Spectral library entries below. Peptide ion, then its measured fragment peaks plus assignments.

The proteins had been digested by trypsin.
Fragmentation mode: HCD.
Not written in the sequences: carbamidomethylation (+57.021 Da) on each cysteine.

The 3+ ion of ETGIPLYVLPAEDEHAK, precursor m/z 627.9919
1. (140.070 : 44)
2. (141.102 : 33)
3. (143.118 : 114)
4. (147.112 : 42) = y1
5. (169.133 : 47)
6. (173.128 : 20)
7. (183.149 : 250) = internal-IP-CO
8. (185.092 : 43)
9. (195.076 : 132)
10. (197.128 : 31)
11. (201.123 : 41) = y2-NH3
12. (203.102 : 36) = a2
13. (209.103 : 33) = internal-HA
14. (211.144 : 311) = internal-IP
15. (213.086 : 76) = b2-H2O
16. (218.150 : 38) = y2
17. (223.107 : 69)
18. (224.103 : 62)
19. (231.097 : 36) = b2
20. (235.144 : 56) = internal-YV-CO
21. (251.102 : 19)
22. (252.098 : 19)
23. (263.138 : 53) = internal-YV
24. (270.108 : 70) = b3-H2O
25. (277.155 : 38) = internal-LY
26. (288.119 : 102) = b3
27. (355.200 : 300)
28. (373.210 : 56)
29. (374.207 : 434) = internal-PLY
30. (376.223 : 45) = internal-LYV
31. (383.194 : 48) = b4-H2O
32. (413.167 : 42) = internal-PAED
33. (445.280 : 139)
34. (448.707 : 225) = y8^2+
35. (466.247 : 19)
36. (473.275 : 260) = internal-PLYV
37. (484.249 : 83) = y4
38. (539.332 : 67)
39. (542.211 : 36) = internal-PAEDE
40. (558.368 : 52)
41. (582.214 : 19)
42. (586.361 : 72) = internal-PLYVL
43. (599.275 : 67) = y5
44. (611.341 : 45) = b6
45. (651.267 : 64)
46. (661.322 : 35)
47. (679.268 : 122) = internal-PAEDEH
48. (722.310 : 50)
49. (728.319 : 66) = y6
50. (742.378 : 45)
51. (750.302 : 124)
52. (756.398 : 50) = b7-H2O
53. (768.322 : 42)
54. (774.404 : 63) = b7
55. (799.356 : 125) = y7
56. (863.411 : 35)
57. (873.475 : 58) = b8
58. (878.401 : 57) = y8-H2O
59. (896.409 : 1000) = y8
60. (1009.495 : 221) = y9
61. (1036.555 : 59)
62. (1108.562 : 107) = y10
63. (1271.628 : 107) = y11
64. (1273.639 : 40)
Match probability: 0.99

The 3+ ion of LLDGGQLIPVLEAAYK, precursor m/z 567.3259
1. (147.112 : 43) = y1
2. (169.133 : 247) = internal-PV-CO
3. (173.055 : 17) = internal-DG
4. (186.087 : 19) = internal-GQ
5. (197.128 : 190) = internal-PV
6. (199.180 : 185) = a2
7. (219.149 : 93)
8. (227.175 : 102) = b2
9. (230.077 : 18) = internal-DGG
10. (243.108 : 101) = internal-GGQ
11. (243.134 : 51) = internal-LE
12. (247.104 : 57)
13. (247.144 : 76)
14. (272.124 : 42) = internal-EAA
15. (310.176 : 93) = y2
16. (310.213 : 101) = internal-IPV
17. (314.170 : 90) = internal-LEA
18. (337.126 : 53)
19. (342.203 : 46) = b3
20. (343.163 : 46) = internal-LDGG
21. (356.192 : 101) = internal-GGQL
22. (358.135 : 154) = internal-DGGQ
23. (360.190 : 20)
24. (381.211 : 76) = y3
25. (385.208 : 39) = internal-LEAA
26. (387.729 : 19)
27. (408.188 : 43)
28. (424.257 : 43)
29. (426.198 : 75)
30. (436.184 : 51)
31. (439.256 : 126) = internal-PVLE
32. (441.282 : 19)
33. (443.226 : 44)
34. (445.752 : 221) = y8^2+
35. (452.247 : 155) = y4
36. (453.202 : 17)
37. (454.196 : 70)
38. (469.277 : 40)
39. (471.220 : 234)
40. (473.272 : 85)
41. (482.297 : 35)
42. (510.294 : 156) = internal-PVLEA
43. (521.272 : 40)
44. (539.281 : 110)
45. (549.268 : 34)
46. (553.336 : 66)
47. (556.309 : 60) = a6
48. (581.332 : 212)
49. (582.345 : 41)
50. (584.303 : 396) = b6
51. (652.370 : 73)
52. (669.392 : 79) = a7
53. (677.401 : 18)
54. (679.381 : 47) = b7-H2O
55. (680.371 : 61)
56. (694.375 : 369) = y6
57. (697.385 : 241) = b7
58. (744.389 : 70)
59. (745.403 : 17)
60. (774.451 : 182)
61. (793.443 : 142) = y7
62. (887.544 : 40)
63. (890.497 : 1000) = y8
64. (891.331 : 20)
Match probability: 0.99

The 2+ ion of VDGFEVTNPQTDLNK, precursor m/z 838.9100
1. (143.118 : 53)
2. (159.224 : 52)
3. (175.119 : 68)
4. (177.102 : 135) = internal-GF-CO
5. (178.049 : 53)
6. (186.783 : 51)
7. (187.106 : 57) = a2
8. (205.097 : 77) = internal-GF
9. (215.103 : 144) = b2
10. (216.098 : 74) = internal-TN
11. (226.118 : 51) = internal-PQ
12. (254.151 : 62)
13. (256.948 : 58)
14. (261.154 : 57) = y2
15. (272.124 : 323) = b3
16. (277.118 : 87) = internal-FE
17. (320.122 : 72) = internal-DGF
18. (324.294 : 62)
19. (334.135 : 77)
20. (391.197 : 283)
21. (394.518 : 62)
22. (394.845 : 57)
23. (431.150 : 83)
24. (439.437 : 78)
25. (442.195 : 121) = internal-PQTD
26. (449.167 : 329) = internal-DGFE
27. (489.264 : 69) = y4
28. (520.233 : 78)
29. (548.234 : 233) = b5
30. (590.312 : 85) = y5
31. (670.297 : 71)
32. (815.425 : 1000) = y7
33. (929.474 : 239) = y8
34. (990.418 : 305)
35. (993.441 : 118)
36. (1030.509 : 752) = y9
37. (1032.533 : 88)
38. (1049.659 : 100)
39. (1129.581 : 302) = y10
40. (1258.622 : 235) = y11
Match probability: 0.99

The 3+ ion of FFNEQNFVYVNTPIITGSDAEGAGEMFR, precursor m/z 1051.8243
1. (175.119 : 165) = y1
2. (183.149 : 314) = internal-PI-CO
3. (211.144 : 344) = internal-PI
4. (216.098 : 118) = internal-NT
5. (240.098 : 72)
6. (244.093 : 79) = internal-NE
7. (258.108 : 124)
8. (262.119 : 84) = internal-FN
9. (263.140 : 82) = internal-VY
10. (267.149 : 178) = a2
11. (295.145 : 117) = b2
12. (322.187 : 84) = y2
13. (324.228 : 125) = internal-PII
14. (372.151 : 74) = internal-NEQ
15. (377.181 : 77) = internal-YVN
16. (387.165 : 103)
17. (405.176 : 97)
18. (409.184 : 101) = b3
19. (425.278 : 90) = internal-TPII
20. (453.228 : 163) = y3
21. (462.271 : 68)
22. (538.229 : 103) = b4
23. (557.273 : 121)
24. (639.291 : 327) = y5
25. (666.282 : 73) = b5
26. (671.355 : 72)
27. (688.370 : 102)
28. (710.326 : 97) = y6
29. (743.843 : 73)
30. (752.348 : 91)
31. (763.293 : 103)
32. (767.350 : 660) = y7
33. (780.325 : 87) = b6
34. (825.891 : 140) = y16^2+
35. (879.394 : 66)
36. (896.393 : 325) = y8
37. (910.377 : 129) = b7-NH3
38. (927.403 : 146) = b7
39. (967.430 : 502) = y9
40. (969.428 : 81)
41. (971.492 : 126)
42. (1009.445 : 168) = b8-NH3
43. (1026.462 : 197) = b8
44. (1058.523 : 125)
45. (1082.457 : 248) = y10
46. (1148.624 : 93)
47. (1169.486 : 291) = y11
48. (1172.495 : 99) = b9-NH3
49. (1173.530 : 68)
50. (1189.539 : 139) = b9
51. (1208.493 : 73) = y12-H2O
52. (1226.511 : 856) = y12
53. (1244.590 : 153) = y23^2+
54. (1288.606 : 89) = b10
55. (1301.615 : 665)
56. (1309.546 : 83) = y13-H2O
57. (1327.559 : 1000) = y13
58. (1414.700 : 294)
59. (1440.644 : 425) = y14
60. (1553.712 : 102) = y15
61. (1584.800 : 211)
62. (1632.774 : 75) = y16-H2O
63. (1650.782 : 512) = y16
64. (1653.754 : 67)
Match probability: 0.99